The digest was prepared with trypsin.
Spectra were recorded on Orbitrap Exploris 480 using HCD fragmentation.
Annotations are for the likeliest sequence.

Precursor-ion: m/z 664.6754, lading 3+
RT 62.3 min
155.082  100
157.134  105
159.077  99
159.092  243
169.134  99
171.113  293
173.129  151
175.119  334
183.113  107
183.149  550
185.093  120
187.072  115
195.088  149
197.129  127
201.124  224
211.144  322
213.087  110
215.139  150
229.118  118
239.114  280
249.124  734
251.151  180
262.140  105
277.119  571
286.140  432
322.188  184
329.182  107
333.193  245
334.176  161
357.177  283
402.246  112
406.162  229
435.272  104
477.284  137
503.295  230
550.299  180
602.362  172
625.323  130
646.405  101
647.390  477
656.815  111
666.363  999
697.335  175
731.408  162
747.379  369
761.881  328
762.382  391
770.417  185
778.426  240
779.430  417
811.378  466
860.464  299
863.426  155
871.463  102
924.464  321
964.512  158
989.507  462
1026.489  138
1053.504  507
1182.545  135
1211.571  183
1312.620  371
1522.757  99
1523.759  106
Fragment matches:
| m/z | ion |
|---|---|
| 262.14 | y2+ +DK |
| 625.32 | y5+ +YSL |
| 762.38 | y6+ +H |
| 863.43 | y7+ +T |
| 1026.49 | y8+ +Y |
| 1211.57 | y10+ +GQ |
| 1312.62 | y11+ +T |
| 656.82 | y11++ |
| 1522.76 | y13+ +PL |
| 761.88 | y13++ |
| 171.11 | b2+ +GI |
| 286.14 | b3+ +D |
| 357.18 | b4+ +A |
| 329.18 | a4+ |
| 1523.76 | y13+ isotope |
Peptide call: GIDALPLTGQYTHYSLDK
How sure: high, 99%
Mods: none; Monoisotopic mass: 1991.0000 Da; Intensity explained: 21%; Backbone bonds with an ion: 11 of 17; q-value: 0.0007; Neutral mass: 1991.004 Da; Order taken from the database: G1-I2, P6-L7, G9-Q10, Y14-L16, D17-K18
Apparently also in the isolation window: FEELNM(ox)DLFR (2+, m/z 665.31): y1+ 175.12, b2+ 277.12, y2+ 322.19, b3+ 406.16, y3+ 435.27, y4+ 550.30, y5+ 697.34, y6+ 811.38, y7+ 924.46, y8+ 1053.50, y9+ 1182.55